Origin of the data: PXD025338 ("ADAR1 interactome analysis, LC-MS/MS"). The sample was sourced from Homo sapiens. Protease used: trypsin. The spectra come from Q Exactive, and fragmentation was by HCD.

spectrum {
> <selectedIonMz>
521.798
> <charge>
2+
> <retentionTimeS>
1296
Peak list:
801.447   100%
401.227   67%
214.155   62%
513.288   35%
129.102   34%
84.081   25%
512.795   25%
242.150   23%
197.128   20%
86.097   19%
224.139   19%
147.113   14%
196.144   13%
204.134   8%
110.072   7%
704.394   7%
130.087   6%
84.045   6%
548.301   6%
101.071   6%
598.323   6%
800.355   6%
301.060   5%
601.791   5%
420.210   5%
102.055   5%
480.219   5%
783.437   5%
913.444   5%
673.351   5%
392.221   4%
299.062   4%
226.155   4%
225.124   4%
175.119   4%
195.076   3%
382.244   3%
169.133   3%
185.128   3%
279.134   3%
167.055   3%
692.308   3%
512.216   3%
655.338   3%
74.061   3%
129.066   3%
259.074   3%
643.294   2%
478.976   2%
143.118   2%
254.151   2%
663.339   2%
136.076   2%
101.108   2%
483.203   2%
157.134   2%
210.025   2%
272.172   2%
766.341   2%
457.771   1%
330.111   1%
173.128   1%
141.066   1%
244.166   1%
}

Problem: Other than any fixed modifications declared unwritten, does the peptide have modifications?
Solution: No, there is none to report.

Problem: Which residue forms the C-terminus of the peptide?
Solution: That is lysine (K).

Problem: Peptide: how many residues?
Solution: Residue count: 10.

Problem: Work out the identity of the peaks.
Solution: y1 +K 147.113; y2 +G 204.134; y4 +SE 420.210; y5 +K 548.301; y7 +GV 704.394; y8 +P 801.447; y8^2 401.227; y9^2 +L 457.771; b2 +QL 242.150; y1-18 129.102; y1-17 130.087; y8-18 783.437; y8-18^2 392.221; b2-18 224.139; b2-17 225.124; a1 101.071; a2 214.155; prec-18^2 512.795; prec-17^2 513.288; int(PGV) 254.151; int(PGVK) 382.244; int(PGVKSE) 598.323; imm. E-18 84.045; imm. K-17 84.081; imm. L/I 86.097; imm. K 101.108; imm. E 102.055

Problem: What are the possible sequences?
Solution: QLPGVKSEGK [very strong, 99%]

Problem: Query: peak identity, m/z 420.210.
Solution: m/z 420.210: y4, the last 4 residues (SEGK), charge 1+.

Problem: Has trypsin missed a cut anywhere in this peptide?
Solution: 1; cleavage was missed after K6.